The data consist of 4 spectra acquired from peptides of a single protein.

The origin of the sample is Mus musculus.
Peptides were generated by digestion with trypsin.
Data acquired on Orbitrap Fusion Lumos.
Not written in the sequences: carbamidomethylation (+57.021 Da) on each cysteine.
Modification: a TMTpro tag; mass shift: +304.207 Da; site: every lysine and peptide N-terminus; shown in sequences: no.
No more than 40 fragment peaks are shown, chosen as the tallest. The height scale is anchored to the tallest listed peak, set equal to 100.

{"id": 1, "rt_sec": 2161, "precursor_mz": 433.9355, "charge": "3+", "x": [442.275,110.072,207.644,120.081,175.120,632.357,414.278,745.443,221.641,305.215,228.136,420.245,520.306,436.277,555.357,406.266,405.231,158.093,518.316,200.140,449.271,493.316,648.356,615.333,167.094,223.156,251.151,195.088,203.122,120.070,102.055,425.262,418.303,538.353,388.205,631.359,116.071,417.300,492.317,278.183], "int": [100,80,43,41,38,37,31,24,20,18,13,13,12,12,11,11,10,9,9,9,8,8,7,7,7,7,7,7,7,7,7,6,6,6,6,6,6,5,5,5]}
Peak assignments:
imm. H 110.072
y1-NH3 158.093
y1 175.120
int LN-CO 200.140
b1²⁺ 221.641
int LN 228.136
y4-NH3²⁺ 251.151
b2²⁺ 278.183
cleaved tag 305.215
y3-NH3 388.205
y3 405.231
a1 414.278
b1 442.275
y4 518.316
b2 555.357
y5-NH3 615.333
y5 632.357
y6 745.443
Sequence: HILNIMVR
Confidence: 0.99

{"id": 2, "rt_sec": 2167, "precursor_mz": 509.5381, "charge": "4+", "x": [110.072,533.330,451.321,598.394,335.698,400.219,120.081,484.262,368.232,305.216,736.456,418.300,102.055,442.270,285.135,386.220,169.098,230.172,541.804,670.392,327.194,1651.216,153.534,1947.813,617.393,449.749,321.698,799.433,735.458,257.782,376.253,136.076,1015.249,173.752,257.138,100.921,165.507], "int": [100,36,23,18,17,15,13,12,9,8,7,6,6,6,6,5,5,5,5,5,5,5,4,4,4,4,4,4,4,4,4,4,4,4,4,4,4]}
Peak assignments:
imm. E 102.055
imm. H 110.072
imm. F 120.081
int PA 169.098
int FH 285.135
cleaved tag 305.216
b3²⁺ 335.698
y3²⁺ 368.232
b4²⁺ 400.219
b1 418.300
b5²⁺ 449.749
y1 451.321
b6-H2O²⁺ 484.262
b2 533.330
b7²⁺ 541.804
y2 598.394
b3 670.392
y3 735.458
b4 799.433
Sequence: LDHEVSPAFHFK
Confidence: 0.99

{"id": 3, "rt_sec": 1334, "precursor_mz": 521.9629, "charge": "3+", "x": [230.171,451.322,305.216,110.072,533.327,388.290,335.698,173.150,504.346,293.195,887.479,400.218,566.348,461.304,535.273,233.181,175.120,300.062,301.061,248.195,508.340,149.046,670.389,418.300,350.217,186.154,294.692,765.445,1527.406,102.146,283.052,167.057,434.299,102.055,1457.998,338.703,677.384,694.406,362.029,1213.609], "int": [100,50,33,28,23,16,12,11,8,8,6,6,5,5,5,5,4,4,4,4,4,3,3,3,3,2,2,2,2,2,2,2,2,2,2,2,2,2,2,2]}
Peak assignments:
imm. E 102.055
imm. H 110.072
cleaved tag 305.216
b3²⁺ 335.698
y3-H2O²⁺ 338.703
b4²⁺ 400.218
b1 418.300
y1-NH3 434.299
y1 451.322
b2 533.327
y2 566.348
b3 670.389
y3-NH3 677.384
y3 694.406
y4 765.445
Sequence: LDHEAQDK
Confidence: 0.99

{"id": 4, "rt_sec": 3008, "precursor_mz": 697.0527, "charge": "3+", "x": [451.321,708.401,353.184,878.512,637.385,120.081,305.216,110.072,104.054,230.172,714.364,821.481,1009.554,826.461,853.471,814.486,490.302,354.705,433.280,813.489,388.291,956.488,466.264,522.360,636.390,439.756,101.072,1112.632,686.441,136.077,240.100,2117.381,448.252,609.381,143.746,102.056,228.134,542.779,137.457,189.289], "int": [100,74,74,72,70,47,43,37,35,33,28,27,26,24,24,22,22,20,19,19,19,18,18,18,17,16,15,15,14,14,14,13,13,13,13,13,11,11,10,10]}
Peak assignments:
imm. Q 101.072
imm. E 102.056
imm. M 104.054
imm. F 120.081
cleaved tag 305.216
y1 451.321
b2 490.302
b4 708.401
b5 821.481
y4 853.471
b6 878.512
b7 1009.554
Sequence: GQFALGMVQSEWK
Confidence: 0.99

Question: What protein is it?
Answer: Protocadherin Fat 3 (Fat3, Q8BNA6).